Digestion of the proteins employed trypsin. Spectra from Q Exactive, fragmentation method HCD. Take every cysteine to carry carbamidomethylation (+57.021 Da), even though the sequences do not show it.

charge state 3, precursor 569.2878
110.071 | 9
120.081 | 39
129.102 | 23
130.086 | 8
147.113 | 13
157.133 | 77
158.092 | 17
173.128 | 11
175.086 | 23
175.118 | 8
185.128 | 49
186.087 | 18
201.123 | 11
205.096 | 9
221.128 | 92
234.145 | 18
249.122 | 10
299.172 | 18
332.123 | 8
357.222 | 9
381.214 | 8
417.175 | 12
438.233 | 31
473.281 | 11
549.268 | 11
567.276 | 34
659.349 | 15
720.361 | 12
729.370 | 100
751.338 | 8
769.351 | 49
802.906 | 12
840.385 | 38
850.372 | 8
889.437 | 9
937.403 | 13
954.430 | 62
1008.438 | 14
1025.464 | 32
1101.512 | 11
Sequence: TFSIRPDTEGEQLGR, probability 0.99
Calculated monoisotopic mass: 1704.8431 Da
Precursor mass error: -0.9 ppm
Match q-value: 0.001
Precursor neutral mass: 1704.842 Da
Explained peaks:
120.081,F immonium
158.092,y(1)-17
175.118,y(1)
221.128,a(2)
249.122,b(2)
299.172,int(QLG)
357.222,int(SIR)
473.281,y(4)
659.349,y(6)
720.361,y(13)-18^2
729.370,y(13)^2
802.906,y(14)^2
889.437,y(8)
1101.512,y(10)